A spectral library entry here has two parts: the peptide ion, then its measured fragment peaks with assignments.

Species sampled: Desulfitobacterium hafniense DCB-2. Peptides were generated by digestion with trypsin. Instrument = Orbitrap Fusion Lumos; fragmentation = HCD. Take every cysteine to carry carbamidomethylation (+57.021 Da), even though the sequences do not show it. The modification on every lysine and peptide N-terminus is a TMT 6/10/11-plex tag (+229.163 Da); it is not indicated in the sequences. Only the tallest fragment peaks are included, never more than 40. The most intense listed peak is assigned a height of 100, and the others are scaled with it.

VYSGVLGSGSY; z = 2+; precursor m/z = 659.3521
1049.588 3 b9
992.566 5 b8
964.572 5 a8
905.534 15 b7
848.513 22 b6
820.517 4 a6
735.428 100 b5
734.440 2
707.433 43 a5
636.359 89 b4
618.348 7 b4-H2O
608.364 5 a4
579.337 17 b3
561.327 3 b3-H2O
551.343 3 a3
492.305 15 b2
464.310 3 a2
452.180 4 y5-H2O
439.274 2
329.241 23 b1
308.126 11 y3-H2O
301.245 13 a1
289.116 4 int. GSGS
271.105 4
269.115 14 y2
251.104 10 y2-H2O
244.094 3
243.110 3
240.135 3
232.094 4 int. SGS
230.171 18 intact tag
223.109 7
214.083 3 int. SGS-H2O
184.073 6
182.082 31 y1
171.114 2 int. LG
165.055 12
145.061 11 int. SG
136.076 18 imm. Y
117.066 4 int. SG-CO
Confidence in the match: 99%

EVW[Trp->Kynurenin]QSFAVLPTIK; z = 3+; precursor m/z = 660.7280
1968.862 5
1954.205 5
1242.197 5
1180.628 7 b8
1166.641 7
1081.557 40 b7
1010.519 17 b6
992.511 5 b6-H2O
899.616 6 y6
863.450 26 b5
845.438 17 b5-H2O
800.549 10 y5
776.419 15 b4
687.464 100 y4
669.450 6 y4-H2O
665.385 7
648.359 16 b3
620.329 5
600.393 8
590.410 26 y3
523.347 8
504.335 5
489.362 27 y2
482.760 8
475.311 27
458.284 20 b2
423.223 6
414.218 10
376.278 53 y1
359.215 15 b1
344.236 11 y4²⁺
230.171 31 intact tag
199.109 10 int. PT
189.103 7
181.098 6 int. PT-H2O
178.255 37
178.249 18
171.114 8 int. AV
136.076 11
120.081 37 imm. F
Confidence in the match: 90%

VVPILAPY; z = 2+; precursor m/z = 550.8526
822.567 12 b6
780.939 6
751.532 33 b5
723.538 8 a5
666.902 5
638.447 57 b4
610.451 20 a4
571.368 7
525.362 9 b3
518.777 5
472.671 5
428.309 86 b2
412.047 10
400.313 9 a2
362.381 5
329.240 54 b1
328.256 6
324.097 4
316.792 5
307.135 5
301.245 22 a1
296.728 4
279.135 100 y2
273.865 5
248.320 5
247.185 5
247.050 6
230.171 29 intact tag
211.144 6 int. PI
202.417 5
187.043 4
183.150 6 int. PI-CO
178.254 56
163.112 5
155.380 6
136.076 11 imm. Y
120.081 4
120.045 5
116.071 6
106.683 5
Confidence in the match: 98%

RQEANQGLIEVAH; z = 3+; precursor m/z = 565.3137
1369.745 9
1126.619 16 b8
1098.625 12 a8
1013.536 13 b7
734.914 8
685.379 60
684.878 35 b10²⁺
671.381 11
620.858 34 b9²⁺ 13C
620.357 28 b9²⁺
549.817 21
547.371 37
507.272 51 b7²⁺
505.360 13
504.247 10
478.762 13 b6²⁺
475.335 25
474.333 16
472.326 11
464.764 10
457.325 8
431.326 17
430.324 11
386.316 15
385.313 9
384.307 9
376.277 9
356.287 18
313.116 8
256.094 9
243.110 9 int. NQ
238.083 23
230.171 14 intact tag
227.115 28 y2
209.104 8 y2-H2O
199.072 8
186.088 12 int. AN
181.062 12
156.078 100 y1
110.072 47 imm. H
Confidence in the match: 99%

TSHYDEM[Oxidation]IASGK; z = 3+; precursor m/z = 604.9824
962.445 14 b6
833.402 20 b5
831.407 5
787.491 5 y6-CH4SO
718.375 11 b4
704.453 24 y5
629.349 8
591.369 85 y4
573.355 11 y4-H2O
565.790 10
555.312 63 b3
555.245 34 b7²⁺
546.741 6 b7-H2O²⁺ 13C
546.239 5 b7-H2O²⁺
537.302 7 b3-H2O
527.317 21 a3
523.246 19
520.332 89 y3
481.727 73 b6²⁺
472.722 7 b6-H2O²⁺
467.729 21
433.299 32 y2
418.252 27 b2
417.205 100 b5²⁺
408.142 6 int. YDE
376.278 20 y1
359.692 5 b4²⁺
345.695 5
331.219 8 b1
279.099 6 int. YD
278.159 21 b3²⁺
277.086 6 int. EM[Oxidation]
264.162 29
245.078 5 int. DE
233.133 5
230.171 37 intact tag
178.256 9
178.249 9
136.076 58 imm. Y
110.072 20 imm. H
Confidence in the match: 99%